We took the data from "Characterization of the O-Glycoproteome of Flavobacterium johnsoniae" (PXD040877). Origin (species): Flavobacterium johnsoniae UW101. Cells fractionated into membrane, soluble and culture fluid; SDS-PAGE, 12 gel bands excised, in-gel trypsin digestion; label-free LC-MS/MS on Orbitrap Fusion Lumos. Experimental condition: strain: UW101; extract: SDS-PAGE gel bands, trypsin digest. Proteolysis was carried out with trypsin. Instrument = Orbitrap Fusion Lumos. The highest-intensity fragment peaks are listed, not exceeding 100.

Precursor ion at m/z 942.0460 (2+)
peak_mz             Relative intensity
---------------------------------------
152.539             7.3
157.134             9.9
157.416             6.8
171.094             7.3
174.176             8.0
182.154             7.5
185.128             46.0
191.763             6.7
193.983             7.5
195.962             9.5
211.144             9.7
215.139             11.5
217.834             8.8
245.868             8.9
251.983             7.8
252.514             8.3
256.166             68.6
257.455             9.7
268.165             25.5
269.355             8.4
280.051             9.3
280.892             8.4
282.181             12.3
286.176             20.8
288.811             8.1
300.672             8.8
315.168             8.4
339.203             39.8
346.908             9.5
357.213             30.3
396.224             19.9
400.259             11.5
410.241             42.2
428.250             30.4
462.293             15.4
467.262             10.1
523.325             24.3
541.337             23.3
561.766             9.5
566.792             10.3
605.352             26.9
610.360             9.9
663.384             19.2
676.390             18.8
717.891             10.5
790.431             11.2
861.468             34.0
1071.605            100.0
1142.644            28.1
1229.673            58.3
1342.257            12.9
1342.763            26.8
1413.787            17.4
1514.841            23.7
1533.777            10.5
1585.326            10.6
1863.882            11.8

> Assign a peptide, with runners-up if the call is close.
* IAALTAISAPIANAE(+14.02)TLTK | 90%

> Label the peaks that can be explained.
157.134 a2 | 185.128 b2 | 211.144 internal-PI | 215.139 internal-LT | 256.166 b3 | 268.165 internal-ALT-18 | 282.181 internal-API | 286.176 internal-ALT | 357.213 internal-AALT | 396.224 internal-PIAN | 462.293 y4 | 467.262 internal-PIANA | 523.325 b6-18 | 541.337 b6 | 605.352 y5 | 676.390 y6 | 790.431 y7 | 861.468 y8 | 1071.605 y10 | 1142.644 y11 | 1229.673 y12 | 1342.763 y13 | 1413.787 y14 | 1514.841 y15